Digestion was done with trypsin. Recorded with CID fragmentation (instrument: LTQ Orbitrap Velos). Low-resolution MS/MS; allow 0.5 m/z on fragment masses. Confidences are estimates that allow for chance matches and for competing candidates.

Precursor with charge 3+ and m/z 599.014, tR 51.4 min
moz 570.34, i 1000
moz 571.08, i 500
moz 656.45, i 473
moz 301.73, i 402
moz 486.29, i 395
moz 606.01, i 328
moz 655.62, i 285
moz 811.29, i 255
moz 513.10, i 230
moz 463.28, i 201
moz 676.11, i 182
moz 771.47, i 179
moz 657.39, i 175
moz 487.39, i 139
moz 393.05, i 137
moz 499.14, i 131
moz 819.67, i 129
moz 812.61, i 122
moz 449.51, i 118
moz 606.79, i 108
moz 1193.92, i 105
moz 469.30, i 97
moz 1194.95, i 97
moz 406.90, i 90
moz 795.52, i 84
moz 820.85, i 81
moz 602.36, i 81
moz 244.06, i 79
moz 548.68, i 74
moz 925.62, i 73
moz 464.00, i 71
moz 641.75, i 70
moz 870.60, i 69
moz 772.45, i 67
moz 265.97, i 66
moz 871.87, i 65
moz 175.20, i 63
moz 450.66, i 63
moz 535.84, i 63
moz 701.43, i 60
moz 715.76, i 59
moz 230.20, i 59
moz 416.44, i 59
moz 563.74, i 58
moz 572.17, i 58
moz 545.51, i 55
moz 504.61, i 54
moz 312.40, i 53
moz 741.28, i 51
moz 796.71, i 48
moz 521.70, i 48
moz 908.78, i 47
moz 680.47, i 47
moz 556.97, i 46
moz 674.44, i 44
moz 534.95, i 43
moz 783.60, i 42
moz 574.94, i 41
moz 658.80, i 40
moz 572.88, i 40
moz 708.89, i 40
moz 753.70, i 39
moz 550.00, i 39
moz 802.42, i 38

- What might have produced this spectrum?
  (tmt)-TRDPLLVDAVPVDR
How sure: very strong

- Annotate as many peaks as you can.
  b8++ at 570.34; y6+ at 656.45; b3++ at 301.73; y4+ at 486.29; b9++ at 606.01; b10++ at 655.62; b13++ at 811.29; b7++ at 513.10; b6++ at 463.28; y7+ at 771.47; y6+ M+1 at 657.39; b5+ at 812.61; y4-NH3+ or b2-H2O+ at 469.30; b5++ at 406.90; b5-NH3+ at 795.52; b3+ at 602.36; b6+ at 925.62; y8+ at 870.60; y7+ M+1 at 772.45; y1+ at 175.20; b5-NH3+ M+1 at 796.71; b12++ at 753.70

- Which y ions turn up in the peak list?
  y1, y4, y6, y7 and y8.

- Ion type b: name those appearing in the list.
  b3, b5, b6, b7, b8, b9, b10, b12 and b13.

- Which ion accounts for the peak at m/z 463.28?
  It is b6++ at m/z 463.28: the first 6 residues (TRDPLL), charge 2+.

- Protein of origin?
  V-type proton ATPase subunit C (PCAL00307_LOCUS18041, A0A7S4A3N2), residues 84 to 97.